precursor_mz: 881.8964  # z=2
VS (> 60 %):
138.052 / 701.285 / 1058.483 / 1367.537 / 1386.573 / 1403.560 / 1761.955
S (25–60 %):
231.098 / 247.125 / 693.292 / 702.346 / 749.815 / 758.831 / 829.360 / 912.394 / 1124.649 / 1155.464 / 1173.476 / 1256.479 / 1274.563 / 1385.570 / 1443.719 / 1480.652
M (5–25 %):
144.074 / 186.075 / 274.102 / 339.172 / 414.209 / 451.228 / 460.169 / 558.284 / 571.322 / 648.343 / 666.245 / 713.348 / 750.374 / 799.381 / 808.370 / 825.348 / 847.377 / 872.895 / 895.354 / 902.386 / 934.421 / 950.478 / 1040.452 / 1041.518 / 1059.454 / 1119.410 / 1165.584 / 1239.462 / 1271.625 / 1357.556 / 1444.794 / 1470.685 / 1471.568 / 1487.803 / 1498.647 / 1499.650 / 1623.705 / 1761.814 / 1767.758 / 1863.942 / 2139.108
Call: QRDGEDQTQDTELVE (prob. 99%)
Formula: C69H111N21O33; Monoisotopic mass: 1761.7653 Da; Error: +7.3 ppm; Intensity explained: 45%; Cleavages seen: 8 of 14; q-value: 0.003; Precursor neutral mass: 1761.778 Da
What each peak is: y(2) at 247.125, y(8) at 934.421, b(6) at 701.285, b(7) at 829.360, b(9) at 1058.483, b(10) at 1173.476, b(11) at 1274.563, b(12) at 1403.560, b(13)++ at 758.831, b(14)++ at 808.370, b(8)-H2O at 912.394, b(9)-H2O at 1040.452, b(10)-H2O at 1155.464, b(11)-H2O at 1256.479, b(12)-H2O at 1385.570, b(12)-NH3 at 1386.573, b(12)-H2O++ at 693.292, b(13)-H2O at 1498.647, b(13)-NH3 at 1499.650, b(13)-H2O++ at 749.815, b(14)-H2O++ at 799.381, parent-H2O++ at 872.895, int TE at 231.098

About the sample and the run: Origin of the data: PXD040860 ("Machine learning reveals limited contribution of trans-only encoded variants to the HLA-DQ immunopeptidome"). The sample under study is from Homo sapiens. Which protease was used? None; the peptides were measured undigested. Run on TripleTOF 5600.